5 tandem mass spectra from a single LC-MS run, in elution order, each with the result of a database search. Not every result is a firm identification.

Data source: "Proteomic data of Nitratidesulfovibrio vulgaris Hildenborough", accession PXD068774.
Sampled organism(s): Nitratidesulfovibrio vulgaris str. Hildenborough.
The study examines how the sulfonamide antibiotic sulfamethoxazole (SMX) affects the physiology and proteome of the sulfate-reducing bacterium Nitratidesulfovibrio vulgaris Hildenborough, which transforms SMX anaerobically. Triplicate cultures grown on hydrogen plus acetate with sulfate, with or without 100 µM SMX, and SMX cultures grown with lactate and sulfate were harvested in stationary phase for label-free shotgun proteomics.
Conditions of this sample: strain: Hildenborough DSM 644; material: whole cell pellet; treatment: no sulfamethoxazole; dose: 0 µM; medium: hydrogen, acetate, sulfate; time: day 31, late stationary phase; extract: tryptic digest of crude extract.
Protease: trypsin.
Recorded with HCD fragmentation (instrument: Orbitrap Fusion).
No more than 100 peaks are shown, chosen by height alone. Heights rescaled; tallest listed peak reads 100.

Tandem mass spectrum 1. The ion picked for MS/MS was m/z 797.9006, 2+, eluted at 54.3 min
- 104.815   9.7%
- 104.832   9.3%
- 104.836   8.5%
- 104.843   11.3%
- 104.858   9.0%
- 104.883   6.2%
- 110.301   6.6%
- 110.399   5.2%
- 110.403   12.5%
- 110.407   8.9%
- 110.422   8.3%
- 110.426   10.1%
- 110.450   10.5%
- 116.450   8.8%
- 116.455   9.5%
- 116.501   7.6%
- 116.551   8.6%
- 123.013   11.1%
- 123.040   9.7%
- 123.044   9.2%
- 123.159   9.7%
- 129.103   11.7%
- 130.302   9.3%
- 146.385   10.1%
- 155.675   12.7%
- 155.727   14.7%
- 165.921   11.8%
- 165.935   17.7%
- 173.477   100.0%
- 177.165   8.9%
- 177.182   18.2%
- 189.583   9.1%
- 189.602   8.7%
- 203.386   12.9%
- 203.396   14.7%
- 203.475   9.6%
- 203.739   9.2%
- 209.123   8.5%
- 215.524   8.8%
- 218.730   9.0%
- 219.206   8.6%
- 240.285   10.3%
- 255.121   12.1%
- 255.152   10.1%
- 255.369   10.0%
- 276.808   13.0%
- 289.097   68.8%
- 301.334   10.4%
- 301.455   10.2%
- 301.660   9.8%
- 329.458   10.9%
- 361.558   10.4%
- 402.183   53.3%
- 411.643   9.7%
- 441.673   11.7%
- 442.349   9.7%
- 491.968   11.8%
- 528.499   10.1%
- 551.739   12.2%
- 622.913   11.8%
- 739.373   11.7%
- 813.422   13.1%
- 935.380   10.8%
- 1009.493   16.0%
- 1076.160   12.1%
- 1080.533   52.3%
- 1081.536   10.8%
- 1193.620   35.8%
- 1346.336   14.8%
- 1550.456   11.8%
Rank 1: C(+57.02)QLIAGNVATYEGAK
Confidence: moderate
Runners-up: n/a
Peak assignments:
129.103 y1-H2O
289.097 b2
402.183 b3
739.373 y7
1009.493 y10
1080.533 y11
1081.536 y11 13C
1193.620 y12

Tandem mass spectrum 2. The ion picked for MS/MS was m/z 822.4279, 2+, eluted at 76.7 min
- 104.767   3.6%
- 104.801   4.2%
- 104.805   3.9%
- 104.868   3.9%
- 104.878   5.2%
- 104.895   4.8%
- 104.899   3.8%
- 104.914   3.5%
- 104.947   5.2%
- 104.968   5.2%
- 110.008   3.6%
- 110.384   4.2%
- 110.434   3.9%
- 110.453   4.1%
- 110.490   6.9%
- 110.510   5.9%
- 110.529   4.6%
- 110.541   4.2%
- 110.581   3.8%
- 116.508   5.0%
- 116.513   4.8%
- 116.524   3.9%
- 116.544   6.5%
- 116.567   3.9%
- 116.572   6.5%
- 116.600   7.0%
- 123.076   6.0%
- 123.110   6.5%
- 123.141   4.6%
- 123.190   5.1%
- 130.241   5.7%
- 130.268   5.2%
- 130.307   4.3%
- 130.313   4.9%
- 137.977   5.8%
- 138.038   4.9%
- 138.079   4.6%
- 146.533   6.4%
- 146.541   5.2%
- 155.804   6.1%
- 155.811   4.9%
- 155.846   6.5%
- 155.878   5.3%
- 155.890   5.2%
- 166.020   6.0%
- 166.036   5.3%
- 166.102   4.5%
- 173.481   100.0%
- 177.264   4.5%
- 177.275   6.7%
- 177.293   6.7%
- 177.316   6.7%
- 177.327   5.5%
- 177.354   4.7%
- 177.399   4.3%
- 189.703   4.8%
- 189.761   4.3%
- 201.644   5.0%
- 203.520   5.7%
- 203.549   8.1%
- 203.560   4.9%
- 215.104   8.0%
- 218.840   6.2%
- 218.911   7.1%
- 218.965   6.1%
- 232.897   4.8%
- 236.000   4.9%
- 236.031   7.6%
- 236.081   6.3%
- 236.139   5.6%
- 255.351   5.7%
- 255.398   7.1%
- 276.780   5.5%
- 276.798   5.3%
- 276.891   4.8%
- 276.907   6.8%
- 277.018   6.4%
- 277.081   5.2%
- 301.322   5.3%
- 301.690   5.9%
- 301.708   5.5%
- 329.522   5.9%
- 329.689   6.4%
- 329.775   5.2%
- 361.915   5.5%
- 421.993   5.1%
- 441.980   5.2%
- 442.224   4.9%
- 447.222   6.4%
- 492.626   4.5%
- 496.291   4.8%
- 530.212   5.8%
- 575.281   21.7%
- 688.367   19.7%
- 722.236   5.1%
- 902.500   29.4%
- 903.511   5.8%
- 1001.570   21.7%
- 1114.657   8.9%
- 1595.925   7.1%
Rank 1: VDEGEIVTILGAN(+0.98)GAGK
Confidence: moderate
Runners-up: n/a
Peak assignments:
215.104 b2
447.222 y5
530.212 b5
575.281 y7
688.367 y8
902.500 y10
903.511 y10 13C
1001.570 y11
1114.657 y12

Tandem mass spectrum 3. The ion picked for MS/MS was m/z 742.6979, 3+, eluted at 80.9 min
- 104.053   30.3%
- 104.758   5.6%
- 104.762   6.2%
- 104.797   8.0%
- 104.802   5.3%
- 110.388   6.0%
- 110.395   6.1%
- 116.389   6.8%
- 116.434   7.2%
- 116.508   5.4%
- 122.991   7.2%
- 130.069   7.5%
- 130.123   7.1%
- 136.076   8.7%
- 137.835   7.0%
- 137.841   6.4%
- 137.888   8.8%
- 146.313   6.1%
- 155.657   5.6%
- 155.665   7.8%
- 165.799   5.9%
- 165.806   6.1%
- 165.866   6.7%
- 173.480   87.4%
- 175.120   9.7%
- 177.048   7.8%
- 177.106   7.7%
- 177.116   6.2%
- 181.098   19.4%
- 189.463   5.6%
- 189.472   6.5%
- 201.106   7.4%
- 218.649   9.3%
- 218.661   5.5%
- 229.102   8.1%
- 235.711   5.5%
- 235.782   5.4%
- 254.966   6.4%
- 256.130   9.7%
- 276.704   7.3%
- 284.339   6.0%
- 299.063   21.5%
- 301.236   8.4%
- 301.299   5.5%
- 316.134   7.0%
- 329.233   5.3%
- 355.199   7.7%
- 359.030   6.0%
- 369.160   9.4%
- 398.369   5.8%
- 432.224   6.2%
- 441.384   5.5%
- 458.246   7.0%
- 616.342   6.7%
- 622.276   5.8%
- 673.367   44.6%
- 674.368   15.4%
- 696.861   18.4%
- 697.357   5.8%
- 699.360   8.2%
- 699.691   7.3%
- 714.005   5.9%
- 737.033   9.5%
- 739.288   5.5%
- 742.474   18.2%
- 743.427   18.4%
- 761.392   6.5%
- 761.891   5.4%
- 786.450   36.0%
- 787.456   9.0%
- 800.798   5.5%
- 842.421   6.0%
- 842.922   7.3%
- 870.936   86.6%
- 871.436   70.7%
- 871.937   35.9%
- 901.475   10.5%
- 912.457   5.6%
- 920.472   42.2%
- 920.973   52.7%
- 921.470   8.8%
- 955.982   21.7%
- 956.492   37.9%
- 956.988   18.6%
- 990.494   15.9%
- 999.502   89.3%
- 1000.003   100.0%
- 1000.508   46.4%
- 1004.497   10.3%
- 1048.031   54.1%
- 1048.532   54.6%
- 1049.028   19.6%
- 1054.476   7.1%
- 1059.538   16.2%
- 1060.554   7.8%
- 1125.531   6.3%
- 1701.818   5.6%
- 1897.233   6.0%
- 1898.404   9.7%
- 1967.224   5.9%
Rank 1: unknown

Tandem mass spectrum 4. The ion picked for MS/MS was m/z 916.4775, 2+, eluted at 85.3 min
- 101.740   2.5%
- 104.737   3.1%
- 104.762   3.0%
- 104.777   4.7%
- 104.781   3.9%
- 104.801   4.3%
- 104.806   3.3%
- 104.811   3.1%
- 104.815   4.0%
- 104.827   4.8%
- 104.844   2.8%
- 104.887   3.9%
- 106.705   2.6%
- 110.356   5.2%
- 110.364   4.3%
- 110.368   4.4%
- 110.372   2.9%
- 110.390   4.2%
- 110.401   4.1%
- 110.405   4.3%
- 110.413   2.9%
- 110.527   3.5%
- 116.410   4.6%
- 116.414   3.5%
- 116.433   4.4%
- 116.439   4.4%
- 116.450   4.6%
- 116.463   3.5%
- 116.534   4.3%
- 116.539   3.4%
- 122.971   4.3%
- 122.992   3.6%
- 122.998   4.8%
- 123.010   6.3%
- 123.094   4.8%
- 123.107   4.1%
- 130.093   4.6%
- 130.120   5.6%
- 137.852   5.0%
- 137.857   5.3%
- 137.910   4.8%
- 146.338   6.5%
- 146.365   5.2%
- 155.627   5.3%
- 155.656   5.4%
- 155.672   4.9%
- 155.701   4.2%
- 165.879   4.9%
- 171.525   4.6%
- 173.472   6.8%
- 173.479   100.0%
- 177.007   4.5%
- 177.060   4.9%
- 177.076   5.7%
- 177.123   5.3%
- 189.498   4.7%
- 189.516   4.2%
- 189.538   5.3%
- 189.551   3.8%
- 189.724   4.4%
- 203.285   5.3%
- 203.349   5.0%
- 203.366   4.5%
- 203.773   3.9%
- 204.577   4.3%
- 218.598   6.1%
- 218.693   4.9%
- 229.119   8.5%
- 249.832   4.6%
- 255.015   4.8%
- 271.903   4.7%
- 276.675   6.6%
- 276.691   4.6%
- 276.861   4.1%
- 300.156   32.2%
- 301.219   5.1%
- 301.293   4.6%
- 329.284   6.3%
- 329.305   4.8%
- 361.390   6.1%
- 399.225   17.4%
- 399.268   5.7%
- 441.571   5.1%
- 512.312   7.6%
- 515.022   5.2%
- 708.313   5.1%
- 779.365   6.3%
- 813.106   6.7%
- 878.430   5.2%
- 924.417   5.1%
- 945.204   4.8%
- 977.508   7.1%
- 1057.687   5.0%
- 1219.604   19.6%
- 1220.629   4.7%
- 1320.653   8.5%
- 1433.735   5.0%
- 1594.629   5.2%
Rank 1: DIAVLTGGQVVSEDMGIK
Confidence: strong
Runners-up: n/a
Precursor mass error: +0.4 ppm
Peak assignments:
229.119 b2
300.156 b3
399.225 b4
512.312 b5
779.365 y7
878.430 y8
977.508 y9
1219.604 y12
1320.653 y13
1433.735 y14

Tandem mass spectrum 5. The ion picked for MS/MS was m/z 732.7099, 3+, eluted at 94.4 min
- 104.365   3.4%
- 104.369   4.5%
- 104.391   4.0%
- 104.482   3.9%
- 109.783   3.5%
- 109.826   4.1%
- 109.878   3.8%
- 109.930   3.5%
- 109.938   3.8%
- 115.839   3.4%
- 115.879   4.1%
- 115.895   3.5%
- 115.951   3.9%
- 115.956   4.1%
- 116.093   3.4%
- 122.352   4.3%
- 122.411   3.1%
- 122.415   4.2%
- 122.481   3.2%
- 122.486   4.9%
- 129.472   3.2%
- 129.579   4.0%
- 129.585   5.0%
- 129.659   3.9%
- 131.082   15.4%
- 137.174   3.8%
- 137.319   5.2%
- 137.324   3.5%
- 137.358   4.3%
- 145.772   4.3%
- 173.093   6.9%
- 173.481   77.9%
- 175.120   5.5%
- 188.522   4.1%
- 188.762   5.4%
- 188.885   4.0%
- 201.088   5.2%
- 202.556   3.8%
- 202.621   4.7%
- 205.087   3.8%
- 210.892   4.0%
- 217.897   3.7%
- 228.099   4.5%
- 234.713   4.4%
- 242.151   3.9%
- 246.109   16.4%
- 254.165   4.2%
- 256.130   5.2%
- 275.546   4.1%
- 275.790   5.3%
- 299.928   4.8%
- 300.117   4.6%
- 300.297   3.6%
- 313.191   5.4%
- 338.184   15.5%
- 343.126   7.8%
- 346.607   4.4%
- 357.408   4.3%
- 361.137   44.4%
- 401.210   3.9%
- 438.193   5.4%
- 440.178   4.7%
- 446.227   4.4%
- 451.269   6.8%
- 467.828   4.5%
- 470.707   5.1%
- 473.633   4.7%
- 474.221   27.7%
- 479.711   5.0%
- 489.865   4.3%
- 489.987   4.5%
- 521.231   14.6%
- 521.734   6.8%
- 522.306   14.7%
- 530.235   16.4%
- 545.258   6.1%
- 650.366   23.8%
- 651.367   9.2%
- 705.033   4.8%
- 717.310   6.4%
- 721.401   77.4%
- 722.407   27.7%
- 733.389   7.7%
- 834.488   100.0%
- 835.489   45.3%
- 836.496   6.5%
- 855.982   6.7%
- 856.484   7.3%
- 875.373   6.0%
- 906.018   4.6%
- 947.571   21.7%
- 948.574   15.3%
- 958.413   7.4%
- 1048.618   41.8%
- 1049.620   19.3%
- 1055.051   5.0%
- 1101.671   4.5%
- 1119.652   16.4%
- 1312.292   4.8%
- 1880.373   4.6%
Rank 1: (+57.02)-TSDIAGDGTTTATILAQAIYR
Confidence: moderate
Runners-up: n/a
Peak assignments:
131.082 a1
173.093 int TA
175.120 y1
228.099 b2-H2O
242.151 int IAG
246.109 b2
338.184 y2
343.126 b3-H2O
361.137 b3
446.227 a4
451.269 y3
474.221 b4
522.306 y4
545.258 b5
650.366 y5
651.367 y5 13C
717.310 b7
721.401 y6
722.407 y6 13C
834.488 y7
835.489 y7 13C
836.496 y7 13C2
875.373 b9
947.571 y8
948.574 y8 13C
958.413 b10-H2O
1048.618 y9
1049.620 y9 13C
1119.652 y10